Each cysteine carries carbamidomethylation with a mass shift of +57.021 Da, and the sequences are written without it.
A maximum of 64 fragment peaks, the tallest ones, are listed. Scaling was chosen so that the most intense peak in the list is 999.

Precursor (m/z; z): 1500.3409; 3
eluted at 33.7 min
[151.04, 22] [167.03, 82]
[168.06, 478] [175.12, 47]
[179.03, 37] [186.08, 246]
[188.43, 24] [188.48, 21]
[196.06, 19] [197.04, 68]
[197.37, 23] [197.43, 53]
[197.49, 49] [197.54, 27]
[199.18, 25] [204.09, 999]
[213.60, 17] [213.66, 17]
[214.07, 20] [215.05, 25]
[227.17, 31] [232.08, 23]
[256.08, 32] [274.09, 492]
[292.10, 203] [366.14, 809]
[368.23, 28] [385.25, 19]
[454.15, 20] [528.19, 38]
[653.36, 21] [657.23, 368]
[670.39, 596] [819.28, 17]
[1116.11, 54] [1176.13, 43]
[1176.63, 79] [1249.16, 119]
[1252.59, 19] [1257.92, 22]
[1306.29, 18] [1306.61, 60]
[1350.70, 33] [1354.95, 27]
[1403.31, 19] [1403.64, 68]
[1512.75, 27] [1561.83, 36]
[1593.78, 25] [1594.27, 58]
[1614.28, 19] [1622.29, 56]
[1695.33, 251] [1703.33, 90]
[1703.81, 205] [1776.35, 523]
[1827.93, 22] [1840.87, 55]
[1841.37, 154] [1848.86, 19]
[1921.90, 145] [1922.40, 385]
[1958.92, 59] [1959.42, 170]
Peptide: IIVPLNNREN[+2350.8304]ISDPTSPLR (good)
Modified residues: an N-glycan of composition HexNAc4Hex5Fuc1NeuAc2 on N10
Theoretical neutral mass: 4498.0002 Da
Precursor error: +0.1 ppm
Explained intensity: 59%
Backbone bonds with an ion: 4 of 18
Precursor neutral mass: 4498.001 Da
Matched peaks: 175.12 = y1; 385.25 = y3; 670.39 = y6; 227.17 = b2; 368.23 = y3-NH3; 653.36 = y6-NH3; 199.18 = a2; 168.06 = oxonium HexNAc-2H2O; 186.08 = oxonium HexNAc-H2O; 204.09 = oxonium HexNAc; 274.09 = oxonium NeuAc-H2O; 292.10 = oxonium NeuAc; 366.14 = oxonium HexHexNAc; 528.19 = oxonium Hex2HexNAc; 657.23 = oxonium HexHexNAcNeuAc; 1176.13 = Y1^2; 1249.16 = Y1+Fuc^2; 1350.70 = Y2+Fuc^2; 1176.63 = Y1^2 M+1

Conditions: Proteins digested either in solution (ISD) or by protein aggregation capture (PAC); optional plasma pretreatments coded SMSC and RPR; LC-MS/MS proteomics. Proteins were cut into peptides with trypsin. MS/MS fragmentation: HCD.